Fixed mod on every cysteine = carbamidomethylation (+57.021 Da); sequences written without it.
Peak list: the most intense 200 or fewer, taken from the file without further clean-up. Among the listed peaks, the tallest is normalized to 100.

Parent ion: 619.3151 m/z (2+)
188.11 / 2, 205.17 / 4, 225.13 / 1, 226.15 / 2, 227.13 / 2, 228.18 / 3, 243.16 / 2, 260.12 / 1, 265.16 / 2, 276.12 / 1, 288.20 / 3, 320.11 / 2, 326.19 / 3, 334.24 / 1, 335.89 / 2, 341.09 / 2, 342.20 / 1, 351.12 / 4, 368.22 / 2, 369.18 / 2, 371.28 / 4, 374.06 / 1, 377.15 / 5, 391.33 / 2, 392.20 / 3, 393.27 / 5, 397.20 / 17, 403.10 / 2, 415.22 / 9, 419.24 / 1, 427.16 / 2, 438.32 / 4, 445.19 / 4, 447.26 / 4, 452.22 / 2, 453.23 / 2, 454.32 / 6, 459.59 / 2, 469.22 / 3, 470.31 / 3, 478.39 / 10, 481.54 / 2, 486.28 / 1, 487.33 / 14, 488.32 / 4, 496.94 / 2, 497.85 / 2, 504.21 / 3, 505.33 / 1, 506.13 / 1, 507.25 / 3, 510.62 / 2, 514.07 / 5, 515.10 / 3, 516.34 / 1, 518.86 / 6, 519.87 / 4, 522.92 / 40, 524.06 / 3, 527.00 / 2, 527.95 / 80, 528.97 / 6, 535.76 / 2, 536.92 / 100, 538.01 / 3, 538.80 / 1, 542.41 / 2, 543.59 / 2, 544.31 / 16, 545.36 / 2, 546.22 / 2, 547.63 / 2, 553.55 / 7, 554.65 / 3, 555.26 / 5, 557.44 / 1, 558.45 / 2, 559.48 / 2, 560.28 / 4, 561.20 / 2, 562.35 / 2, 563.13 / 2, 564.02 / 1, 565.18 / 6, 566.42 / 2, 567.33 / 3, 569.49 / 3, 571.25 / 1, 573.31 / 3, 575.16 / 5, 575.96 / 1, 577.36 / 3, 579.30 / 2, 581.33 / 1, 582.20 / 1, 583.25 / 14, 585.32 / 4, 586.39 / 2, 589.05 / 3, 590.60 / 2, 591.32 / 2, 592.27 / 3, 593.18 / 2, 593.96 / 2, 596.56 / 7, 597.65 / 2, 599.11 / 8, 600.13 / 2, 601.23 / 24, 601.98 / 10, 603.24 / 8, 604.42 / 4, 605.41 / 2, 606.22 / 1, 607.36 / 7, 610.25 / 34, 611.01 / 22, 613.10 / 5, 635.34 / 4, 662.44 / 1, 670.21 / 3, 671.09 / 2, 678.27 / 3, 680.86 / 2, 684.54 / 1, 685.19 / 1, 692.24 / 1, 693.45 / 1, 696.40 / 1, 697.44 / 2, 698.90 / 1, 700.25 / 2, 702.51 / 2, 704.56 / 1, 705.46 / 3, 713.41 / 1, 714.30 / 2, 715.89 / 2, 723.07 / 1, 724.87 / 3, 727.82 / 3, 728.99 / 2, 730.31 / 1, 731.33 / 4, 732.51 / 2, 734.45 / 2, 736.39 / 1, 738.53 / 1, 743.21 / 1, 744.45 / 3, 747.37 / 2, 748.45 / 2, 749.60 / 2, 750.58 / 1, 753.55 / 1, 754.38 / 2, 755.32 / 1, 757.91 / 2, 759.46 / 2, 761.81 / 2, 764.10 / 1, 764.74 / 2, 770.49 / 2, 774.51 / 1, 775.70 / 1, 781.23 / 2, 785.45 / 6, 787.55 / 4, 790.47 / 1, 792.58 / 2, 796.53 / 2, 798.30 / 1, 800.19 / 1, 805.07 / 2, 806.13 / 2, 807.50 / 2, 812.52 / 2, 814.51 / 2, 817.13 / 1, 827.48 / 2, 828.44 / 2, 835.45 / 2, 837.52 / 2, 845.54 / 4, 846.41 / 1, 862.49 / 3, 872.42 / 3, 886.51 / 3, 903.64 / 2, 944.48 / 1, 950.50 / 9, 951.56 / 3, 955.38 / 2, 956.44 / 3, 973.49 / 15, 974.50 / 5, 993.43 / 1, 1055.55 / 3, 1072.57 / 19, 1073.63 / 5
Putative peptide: WTDTVQNKVF (prob. 0.99)
PTMs: none
Elemental formula: C57H84N14O17
Share of listed intensity explained: 38%
Organism: Homo sapiens
Order not shown by the fragments: W1-T2
Interpreted peaks: y3 = 393.27, y4 = 507.25, y5 = 635.34, y6 = 734.45, y7 = 835.45, y8 = 950.50, b2 = 288.20, b3 = 403.10, b4 = 504.21, b5 = 603.24, b6 = 731.33, b8 = 973.49, b9 = 1072.57, b9^2 = 536.92, b5-18 = 585.32, b7-17 = 828.44, b8-17 = 956.44, b9-17 = 1055.55, b9-18^2 = 527.95, b8^2 or b4-17 = 487.33, p-18^2 = 610.25, b5 13C = 604.42, b6 13C = 732.51, y8 13C = 951.56, b8 13C = 974.50, b9 13C = 1073.63

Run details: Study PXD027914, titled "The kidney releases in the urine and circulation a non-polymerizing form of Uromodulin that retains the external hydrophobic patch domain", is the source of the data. Sampled organism(s): Homo sapiens. Experimental condition: method: Orbitrap Fusion Lumos, chymotrypsin digest, CID. The enzyme used for digestion was chymotrypsin. For these spectra the fragmentation method was CID. Fragment masses are of low resolution, good to about 0.5 m/z.